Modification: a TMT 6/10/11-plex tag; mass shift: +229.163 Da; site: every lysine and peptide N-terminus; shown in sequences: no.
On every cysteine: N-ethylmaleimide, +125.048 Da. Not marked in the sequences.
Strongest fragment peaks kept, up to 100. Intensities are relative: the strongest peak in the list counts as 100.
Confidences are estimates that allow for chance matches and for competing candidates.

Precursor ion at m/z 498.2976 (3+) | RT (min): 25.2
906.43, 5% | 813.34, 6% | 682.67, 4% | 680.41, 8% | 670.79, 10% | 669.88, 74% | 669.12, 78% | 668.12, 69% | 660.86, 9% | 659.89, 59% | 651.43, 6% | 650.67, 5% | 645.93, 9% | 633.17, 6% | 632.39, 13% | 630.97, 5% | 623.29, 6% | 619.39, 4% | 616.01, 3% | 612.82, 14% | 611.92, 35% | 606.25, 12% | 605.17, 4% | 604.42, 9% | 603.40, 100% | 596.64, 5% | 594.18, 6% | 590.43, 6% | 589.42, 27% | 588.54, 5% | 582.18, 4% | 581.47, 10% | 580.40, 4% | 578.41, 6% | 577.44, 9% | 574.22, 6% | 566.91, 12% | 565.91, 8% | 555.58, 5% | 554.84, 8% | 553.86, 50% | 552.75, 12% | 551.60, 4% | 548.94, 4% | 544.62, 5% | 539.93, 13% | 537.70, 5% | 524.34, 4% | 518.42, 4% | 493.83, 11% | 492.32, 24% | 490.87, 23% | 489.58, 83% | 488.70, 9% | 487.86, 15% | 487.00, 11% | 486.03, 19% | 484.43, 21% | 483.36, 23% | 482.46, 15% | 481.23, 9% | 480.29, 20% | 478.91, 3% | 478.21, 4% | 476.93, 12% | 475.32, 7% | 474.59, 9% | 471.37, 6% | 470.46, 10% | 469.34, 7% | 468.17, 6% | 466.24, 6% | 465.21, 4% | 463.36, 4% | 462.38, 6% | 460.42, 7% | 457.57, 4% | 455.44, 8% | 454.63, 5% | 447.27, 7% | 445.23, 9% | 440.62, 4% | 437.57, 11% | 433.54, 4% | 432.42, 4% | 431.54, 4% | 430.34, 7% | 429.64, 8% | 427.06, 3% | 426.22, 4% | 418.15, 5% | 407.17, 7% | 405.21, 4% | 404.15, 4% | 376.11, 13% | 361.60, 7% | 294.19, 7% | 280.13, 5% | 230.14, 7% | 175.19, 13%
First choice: KYCQVIR (high)
Modifications: only the fixed ones
Formula: C62[13C]8H115N15[15N]2O16S
Error: +4.8 ppm
Bonds covered: 5 of 6
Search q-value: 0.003
From protein: Large ribosomal subunit protein uL3 (Rpl3, P27659)
Taxon: Mus musculus
Precursor neutral mass: 1491.871 Da
Peak annotations: 603.40 is b5 2+, 489.58 is b3 2+, 659.89 is b6 2+, 553.86 is b4 2+, 492.32 is prec-H2O 3+, 175.19 is y1, 906.43 is y6

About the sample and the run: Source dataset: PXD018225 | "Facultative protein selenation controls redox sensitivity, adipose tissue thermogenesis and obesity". Sample species: Mus musculus. For digestion, trypsin was used. Fragmentation was carried out by CID, with LTQ Orbitrap Velos as the instrument. Low-resolution MS/MS; allow 0.5 m/z on fragment masses.